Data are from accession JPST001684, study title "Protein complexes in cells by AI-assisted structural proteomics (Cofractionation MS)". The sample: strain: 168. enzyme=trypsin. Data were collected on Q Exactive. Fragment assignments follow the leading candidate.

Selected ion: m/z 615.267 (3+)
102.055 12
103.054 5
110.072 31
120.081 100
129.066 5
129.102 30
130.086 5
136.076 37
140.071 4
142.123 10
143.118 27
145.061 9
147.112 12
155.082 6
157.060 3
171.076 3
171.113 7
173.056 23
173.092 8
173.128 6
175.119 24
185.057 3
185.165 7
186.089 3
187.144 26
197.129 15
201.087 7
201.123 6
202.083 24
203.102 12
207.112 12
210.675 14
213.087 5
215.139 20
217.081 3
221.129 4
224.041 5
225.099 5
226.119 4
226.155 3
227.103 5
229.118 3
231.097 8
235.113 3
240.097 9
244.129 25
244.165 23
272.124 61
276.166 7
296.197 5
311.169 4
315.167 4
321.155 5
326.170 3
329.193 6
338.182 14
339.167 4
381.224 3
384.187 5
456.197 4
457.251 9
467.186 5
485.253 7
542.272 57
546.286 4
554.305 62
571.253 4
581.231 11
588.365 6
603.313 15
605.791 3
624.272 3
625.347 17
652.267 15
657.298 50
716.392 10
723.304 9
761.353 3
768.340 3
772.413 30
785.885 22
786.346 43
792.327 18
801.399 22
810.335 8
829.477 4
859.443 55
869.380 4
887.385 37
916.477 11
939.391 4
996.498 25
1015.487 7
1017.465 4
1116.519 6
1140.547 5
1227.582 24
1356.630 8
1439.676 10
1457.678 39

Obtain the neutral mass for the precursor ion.
Subtract 1.00728 from the m/z and multiply the result by 3: 1842.779 Da.

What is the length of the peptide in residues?
16 residues in total.

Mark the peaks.
* 102.055 = imm E
* 110.072 = imm H
* 120.081 = imm F
* 136.076 = imm Y
* 173.092 = a2+
* 175.119 = y1+
* 201.087 = b2+
* 321.155 = y2-NH3+
* 338.182 = y2+
* 467.186 = b4+
* 485.253 = y3+
* 542.272 = y4+
* 581.231 = b5+
* 624.272 = a6+
* 652.267 = b6+
* 657.298 = y5+
* 723.304 = b7+
* 786.346 = y6+
* 792.327 = b8-H2O+
* 810.335 = b8+
* 869.380 = y7-H2O+
* 887.385 = y7+
* 939.391 = b9-H2O+

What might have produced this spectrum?
AEEHNAASFTEDGFYR (secure)

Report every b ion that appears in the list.
b2, b4, b5, b6, b7 and b8.

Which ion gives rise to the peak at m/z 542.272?
It is y4+ at m/z 542.272: the last 4 residues (GFYR), charge 1+.